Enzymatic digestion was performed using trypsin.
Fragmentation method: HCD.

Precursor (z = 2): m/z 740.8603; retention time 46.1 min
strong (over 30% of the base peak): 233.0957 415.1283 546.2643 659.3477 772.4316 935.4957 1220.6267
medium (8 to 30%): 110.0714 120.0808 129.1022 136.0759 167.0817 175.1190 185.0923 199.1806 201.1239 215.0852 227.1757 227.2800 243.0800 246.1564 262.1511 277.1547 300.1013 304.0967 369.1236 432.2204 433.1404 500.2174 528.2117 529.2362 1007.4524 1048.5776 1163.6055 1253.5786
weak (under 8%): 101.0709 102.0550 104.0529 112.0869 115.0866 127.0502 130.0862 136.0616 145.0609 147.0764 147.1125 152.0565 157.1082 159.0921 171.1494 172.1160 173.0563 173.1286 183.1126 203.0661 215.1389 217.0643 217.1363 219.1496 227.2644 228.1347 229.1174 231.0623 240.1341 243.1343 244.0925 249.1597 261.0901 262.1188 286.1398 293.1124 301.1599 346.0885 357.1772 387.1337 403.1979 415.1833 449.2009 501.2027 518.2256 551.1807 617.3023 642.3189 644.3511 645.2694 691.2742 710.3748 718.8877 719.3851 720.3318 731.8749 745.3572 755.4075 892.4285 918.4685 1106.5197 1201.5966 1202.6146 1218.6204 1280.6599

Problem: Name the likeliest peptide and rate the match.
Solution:
- EMGDLYLINGEAR, probability 99%

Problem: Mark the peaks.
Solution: 102.06: a1, 104.05: immonium M, 112.09: immonium R-NH3, 136.08: immonium Y, 145.06: int. GD-CO, 157.11: y1-H2O, 173.06: int. GD, 175.12: y1, 199.18: int. LI-CO, 201.12: int. DL-CO, 227.18: int. LI, 228.13: int. IN, 229.12: int. DL, 233.10: a2, 243.08: b2-H2O, 246.16: y2, 249.16: int. LY-CO, 261.09: b2, 277.15: int. LY, 286.14: int. GDL, 300.10: b3-H2O, 304.10: int. MGD, 415.13: b4-H2O, 432.22: y4, 433.14: b4, 449.20: int. GDLY, 528.21: b5-H2O, 529.24: y5-NH3, 546.26: y5, 642.32: y6-NH3, 659.35: y6, 691.27: b6-H2O, 755.41: y7-NH3, 772.43: y7, 918.47: y8-NH3, 935.50: y8, 1048.58: y9, 1106.52: b10, 1163.61: y10, 1202.61: y11-H2O, 1220.63: y11

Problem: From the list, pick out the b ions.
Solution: b2, b4 and b10.

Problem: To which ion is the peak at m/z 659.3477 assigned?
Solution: m/z 659.3477: y6, the last 6 residues (INGEAR), charge 1+.

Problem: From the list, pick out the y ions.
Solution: y1, y2, y4, y5, y6, y7, y8, y9, y10 and y11.